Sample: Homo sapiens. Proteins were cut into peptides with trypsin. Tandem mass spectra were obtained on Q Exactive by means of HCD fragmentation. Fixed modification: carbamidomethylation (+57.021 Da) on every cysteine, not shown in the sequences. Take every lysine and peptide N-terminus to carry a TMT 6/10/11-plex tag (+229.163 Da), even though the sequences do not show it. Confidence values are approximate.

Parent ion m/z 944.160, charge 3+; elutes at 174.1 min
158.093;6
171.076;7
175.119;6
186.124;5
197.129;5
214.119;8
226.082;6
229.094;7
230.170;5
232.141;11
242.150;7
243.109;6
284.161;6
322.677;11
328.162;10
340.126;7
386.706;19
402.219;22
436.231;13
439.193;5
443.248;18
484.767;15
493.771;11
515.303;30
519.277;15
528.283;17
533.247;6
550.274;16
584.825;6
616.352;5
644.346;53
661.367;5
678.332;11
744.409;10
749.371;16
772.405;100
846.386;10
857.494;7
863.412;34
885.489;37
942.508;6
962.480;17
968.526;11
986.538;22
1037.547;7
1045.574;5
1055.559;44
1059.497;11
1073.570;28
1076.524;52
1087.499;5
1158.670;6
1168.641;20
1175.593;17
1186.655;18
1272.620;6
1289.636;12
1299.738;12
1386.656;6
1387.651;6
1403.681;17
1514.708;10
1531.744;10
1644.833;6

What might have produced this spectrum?
* GDLEQLTSLLQNNVNVNAQNGFGR [99%]

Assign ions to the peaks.
772.405: b5, 644.346: b4, 1076.524: y10, 1055.559: b8-H2O, 885.489: b6, 863.412: y8, 515.303: b3, 1073.570: b8, 986.538: b7, 402.219: b2, 1168.641: b9-H2O, 1186.655: b9, 962.480: y9, 1403.681: y13, 1175.593: y11, 749.371: y7, 550.274: y5, 436.231: y4, 1299.738: b10, 1289.636: y12, 232.141: y2, 678.332: y6, 968.526: b7-H2O, 1059.497: y10-NH3, 744.409: a5, 846.386: y8-NH3, 328.162: int NNV, 1531.744: y14, 1514.708: y14-NH3, 214.119: int NV, 857.494: a6, 242.150: int QL, 229.094: int NN, 1387.651: y13-NH3 iso1, 175.119: y1, 1386.656: y13-NH3, 533.247: y5-NH3, 1644.833: y15, 243.109: int QN, 158.093: y1-NH3, 186.124: int NV-CO, 616.352: a4, 230.170: tag ion, 1045.574: a8

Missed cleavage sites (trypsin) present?
None present.

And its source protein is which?
Cyclin-dependent kinase 4 inhibitor C (CDKN2C, P42773), residues 16 to 39.

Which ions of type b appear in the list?
b2, b3, b4, b5, b6, b7, b8, b9 and b10.

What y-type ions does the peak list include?
y1, y2, y4, y5, y6, y7, y8, y9, y10, y11, y12, y13, y14 and y15.